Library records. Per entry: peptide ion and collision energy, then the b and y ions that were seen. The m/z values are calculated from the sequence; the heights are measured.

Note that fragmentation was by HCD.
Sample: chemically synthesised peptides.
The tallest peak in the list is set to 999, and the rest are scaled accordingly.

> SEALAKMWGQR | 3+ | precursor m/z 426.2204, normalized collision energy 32
175.1190 | 330 "y1"
217.0819 | 583 "b2"
288.1190 | 94 "b3"
303.1775 | 53 "y2"
339.1630 | 18 "y5^2+"
360.1990 | 320 "y3"
401.2031 | 23 "b4"
403.2105 | 270 "y6^2+"
438.7291 | 271 "y7^2+"
495.2711 | 134 "y8^2+"
530.7897 | 245 "y9^2+"
546.2783 | 760 "y4"
677.3188 | 999 "y5"
805.4138 | 322 "y6"
876.4509 | 414 "y7"

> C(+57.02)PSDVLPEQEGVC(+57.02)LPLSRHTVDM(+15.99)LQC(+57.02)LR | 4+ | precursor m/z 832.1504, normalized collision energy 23
175.1190 | 45 "y1"
258.0907 | 61 "b2"
345.1227 | 38 "b3"
460.1497 | 81 "b4"
559.2181 | 183 "b5"
581.2994 | 113 "y14^3+"
672.3021 | 531 "b6"
724.3676 | 56 "y18^3+"
766.3770 | 70 "y12^2+"
767.3818 | 73 "y19^3+"
792.3876 | 93 "b21^3+"
810.0680 | 28 "y20^3+"
830.7299 | 51 "b22^3+"
836.4117 | 92 "y6"
871.4454 | 999 "y14^2+"
879.7417 | 38 "b23^3+"
885.4331 | 329 "y22^3+"
898.3975 | 81 "b8"
923.1278 | 115 "y23^3+"
927.9875 | 247 "y15^2+"
951.4387 | 41 "y7"
1008.0028 | 604 "y16^2+"
1050.5071 | 37 "y8"
1057.5370 | 71 "y17^2+"
1086.0477 | 311 "y18^2+"
1150.5691 | 116 "y19^2+"
1151.5547 | 105 "y9"
1155.4987 | 45 "b10"
1212.5201 | 153 "b11"
1311.5885 | 71 "b12"
1327.6460 | 59 "y22^2+"

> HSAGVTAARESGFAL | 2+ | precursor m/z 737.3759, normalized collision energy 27
132.1019 | 25 "y1"
203.1390 | 66 "y2"
225.0982 | 999 "b2"
296.1353 | 167 "b3"
350.2074 | 10 "y3"
353.1568 | 87 "b4"
452.2252 | 324 "b5"
490.7491 | 19 "b10^2+"
494.2609 | 15 "y5"
534.2651 | 45 "b11^2+"
553.2729 | 65 "b6"
562.7758 | 53 "b12^2+"
623.3035 | 14 "y6"
624.3100 | 56 "b7"
636.3100 | 361 "b13^2+"
668.8464 | 24 "y14^2+"
671.8286 | 679 "b14^2+"
695.3471 | 31 "b8"
779.4046 | 46 "y7"
850.4418 | 92 "y8"
851.4482 | 45 "b9"
921.4789 | 114 "y9"
980.4908 | 18 "b10"
1022.5266 | 434 "y10"
1067.5228 | 8 "b11"
1121.5950 | 75 "y11"
1124.5443 | 15 "b12"
1178.6165 | 325 "y12"
1249.6536 | 711 "y13"
1271.6127 | 26 "b13"
1336.6855 | 514 "y14"
1342.6498 | 7 "b14"

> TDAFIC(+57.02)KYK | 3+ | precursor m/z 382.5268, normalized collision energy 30
147.1128 | 285 "y1"
217.0819 | 335 "b2"
288.1190 | 128 "b3"
299.6545 | 24 "y4^2+"
310.1761 | 309 "y2"
356.1965 | 160 "y5^2+"
429.7307 | 362 "y6^2+"
438.2711 | 219 "y3"
465.2493 | 150 "y7^2+"
522.7628 | 95 "y8^2+"
598.3018 | 999 "y4"
711.3858 | 816 "y5"
858.4542 | 281 "y6"

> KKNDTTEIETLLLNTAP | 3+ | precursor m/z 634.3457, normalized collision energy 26
116.0706 | 999 "y1"
129.1022 | 210 "b2^2+"
187.1077 | 101 "y2"
409.2061 | 35 "b7^2+"
465.7482 | 46 "b8^2+"
530.2695 | 32 "b9^2+"
580.7933 | 60 "b10^2+"
637.3353 | 164 "b11^2+"
693.8774 | 412 "b12^2+"
750.4194 | 455 "b13^2+"
807.4409 | 204 "b14^2+"
817.4050 | 40 "b7"
857.9647 | 159 "b15^2+"
893.4833 | 248 "b16^2+"

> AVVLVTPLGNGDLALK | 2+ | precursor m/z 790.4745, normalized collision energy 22
147.1128 | 43 "y1"
171.1128 | 60 "b2"
260.1969 | 36 "y2"
270.1812 | 328 "b3"
331.2340 | 28 "y3"
383.2653 | 580 "b4"
482.3337 | 500 "b5"
499.2875 | 49 "y10^2+"
549.8113 | 77 "y11^2+"
583.3813 | 452 "b6"
599.3455 | 17 "y12^2+"
655.8876 | 162 "y13^2+"
705.4218 | 114 "y14^2+"
787.4308 | 112 "y8"
997.5677 | 999 "y10"
1098.6154 | 778 "y11"
1197.6837 | 255 "y12"
1310.7678 | 66 "y13"
1320.7522 | 25 "b14"

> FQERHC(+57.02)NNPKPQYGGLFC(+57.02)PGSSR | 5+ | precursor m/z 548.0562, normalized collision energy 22
175.1190 | 7 "y1"
252.1323 | 379 "y5^2+"
262.1510 | 10 "y2"
276.1343 | 5 "b2"
332.1476 | 50 "y6^2+"
349.1830 | 39 "y3"
406.2045 | 106 "y4"
503.2572 | 999 "y5"
605.2778 | 87 "b15^3+"
642.9725 | 633 "b16^3+"
656.3042 | 10 "b10^2+"
663.2879 | 25 "y6"
691.9952 | 295 "b17^3+"
698.3369 | 28 "b5"
745.3388 | 36 "b18^3+"
878.9023 | 7 "b14^2+"
907.4130 | 74 "b15^2+"
963.9550 | 215 "b16^2+"
1037.4833 | 35 "y10"
1037.4893 | 35 "b17^2+"

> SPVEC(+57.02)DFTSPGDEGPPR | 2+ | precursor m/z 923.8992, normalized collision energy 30
175.1190 | 53 "y1"
185.0921 | 336 "b2"
272.1717 | 31 "y2"
284.1605 | 327 "b3"
369.2245 | 111 "y3"
413.2031 | 347 "b4"
426.2459 | 329 "y4"
555.2885 | 395 "y5"
573.2337 | 104 "b5"
688.2607 | 201 "b6"
727.3369 | 68 "y7"
824.3897 | 999 "y8"
835.3291 | 80 "b7"
880.3832 | 107 "y16^2+"
911.4218 | 672 "y9"
936.3768 | 68 "b8"
1012.4694 | 562 "y10"
1023.4088 | 42 "b9"
1159.5378 | 346 "y11"
1274.5648 | 283 "y12"
1292.5100 | 15 "b12"
1434.5955 | 370 "y13"
1563.6381 | 277 "y14"
1662.7064 | 60 "y15"

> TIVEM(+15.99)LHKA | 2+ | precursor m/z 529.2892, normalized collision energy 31
215.1390 | 522 "b2"
218.1499 | 132 "y2"
308.1678 | 9 "y5^2+"
314.2074 | 48 "b3"
355.2088 | 166 "y3"
372.6891 | 17 "y6^2+"
422.2233 | 227 "y7^2+"
443.2500 | 18 "b4"
468.2929 | 58 "y4"
478.7653 | 67 "y8^2+"
484.7653 | 8 "b8^2+"
590.2854 | 15 "b5"
615.3283 | 96 "y5"
703.3695 | 6 "b6"
744.3709 | 335 "y6"
840.4284 | 27 "b7"
843.4393 | 999 "y7"
956.5234 | 25 "y8"